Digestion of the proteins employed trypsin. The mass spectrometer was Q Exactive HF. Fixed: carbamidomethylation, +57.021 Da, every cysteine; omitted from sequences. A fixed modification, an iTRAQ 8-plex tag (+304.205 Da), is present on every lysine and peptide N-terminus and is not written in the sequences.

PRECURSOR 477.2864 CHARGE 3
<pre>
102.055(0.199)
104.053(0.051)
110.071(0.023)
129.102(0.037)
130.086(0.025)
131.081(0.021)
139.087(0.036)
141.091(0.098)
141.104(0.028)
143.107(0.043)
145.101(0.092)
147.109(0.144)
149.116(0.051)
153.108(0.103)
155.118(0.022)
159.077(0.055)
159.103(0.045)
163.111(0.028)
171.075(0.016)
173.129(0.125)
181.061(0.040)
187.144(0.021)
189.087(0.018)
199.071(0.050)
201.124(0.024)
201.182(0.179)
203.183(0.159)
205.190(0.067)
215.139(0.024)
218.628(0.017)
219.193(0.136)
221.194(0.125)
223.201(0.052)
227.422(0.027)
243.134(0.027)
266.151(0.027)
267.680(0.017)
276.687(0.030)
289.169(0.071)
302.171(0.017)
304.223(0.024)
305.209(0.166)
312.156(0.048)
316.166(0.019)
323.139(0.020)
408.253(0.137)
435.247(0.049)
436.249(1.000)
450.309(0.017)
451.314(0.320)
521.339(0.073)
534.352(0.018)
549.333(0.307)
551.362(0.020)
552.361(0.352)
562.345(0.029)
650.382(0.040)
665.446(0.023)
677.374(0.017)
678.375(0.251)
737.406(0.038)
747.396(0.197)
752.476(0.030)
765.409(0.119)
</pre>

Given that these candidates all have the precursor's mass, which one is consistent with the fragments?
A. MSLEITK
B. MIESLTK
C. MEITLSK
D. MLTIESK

MIESLTK, choice B. Matched b and y ions by option: 6 for A, 9 for B, 4 for C and 4 for D.

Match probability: 99%
Annotated peaks:
436.249 b1
552.361 y2
451.314 y1
549.333 b2
678.375 b3
102.055 imm. E
747.396 b4-18
305.209 tag ion
408.253 a1
765.409 b4
521.339 a2
104.053 imm. M
650.382 a3
737.406 a4
752.476 y4
276.687 y2(2+)
243.134 internal IE
215.139 internal LT
665.446 y3
187.144 internal LT-28
534.352 y2-18
302.171 internal SLT
267.680 y2-18(2+)